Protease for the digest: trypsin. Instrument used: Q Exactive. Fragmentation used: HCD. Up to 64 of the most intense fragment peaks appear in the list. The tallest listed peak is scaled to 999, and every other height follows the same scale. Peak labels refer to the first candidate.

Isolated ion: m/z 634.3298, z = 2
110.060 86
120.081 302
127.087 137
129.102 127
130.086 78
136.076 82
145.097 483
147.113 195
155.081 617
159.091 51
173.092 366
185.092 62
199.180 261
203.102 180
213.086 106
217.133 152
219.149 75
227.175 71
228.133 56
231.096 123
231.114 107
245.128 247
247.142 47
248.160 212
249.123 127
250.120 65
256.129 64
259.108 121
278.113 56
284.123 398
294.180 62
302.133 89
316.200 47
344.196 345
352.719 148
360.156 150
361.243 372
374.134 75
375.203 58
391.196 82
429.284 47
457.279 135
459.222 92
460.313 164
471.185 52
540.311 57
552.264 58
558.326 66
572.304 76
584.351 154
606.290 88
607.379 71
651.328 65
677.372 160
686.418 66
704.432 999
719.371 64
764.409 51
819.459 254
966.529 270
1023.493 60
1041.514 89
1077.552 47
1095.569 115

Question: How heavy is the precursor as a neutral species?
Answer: From (m/z − 1.00728) × 2 we get 1266.645 Da.

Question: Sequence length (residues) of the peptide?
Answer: Residue count: 11.

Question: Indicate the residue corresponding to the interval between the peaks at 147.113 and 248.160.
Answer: The gap is 101.047, which matches threonine (T), residue mass 101.048.

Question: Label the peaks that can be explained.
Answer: 147.11 y1 +K, 248.16 y2 +T, 361.24 y3 +L, 460.31 y4 +V, 607.38 y5 +F, 704.43 y6 +P, 352.72 y6^2, 819.46 y7 +D, 966.53 y8 +F, 1095.57 y9 +E, 173.09 b2 +AT, 302.13 b3 +E, 129.10 y1-18, 130.09 y1-17, 686.42 y6-18, 1077.55 y9-18, 155.08 b2-18, 284.12 b3-18, 145.10 a2, 185.09 internal DP-28, 203.10 internal TE-28, 213.09 internal DP, 217.13 internal PF-28, 219.15 internal FV-28, 231.10 internal TE, 245.13 internal PF, 247.14 internal FV, 344.20 internal PFV, 360.16 internal FDP, 457.28 internal PFVL, 459.22 internal DPFV, 558.33 internal PFVLT, 120.08 immonium F

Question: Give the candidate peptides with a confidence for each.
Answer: {"ATEFDPFVLTK": "secure"}

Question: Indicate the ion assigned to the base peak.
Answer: The identity of the m/z 704.432 peak is y6: the last 6 residues (PFVLTK), charge 1+.

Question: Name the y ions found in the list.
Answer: y1, y2, y3, y4, y5, y6, y7, y8 and y9.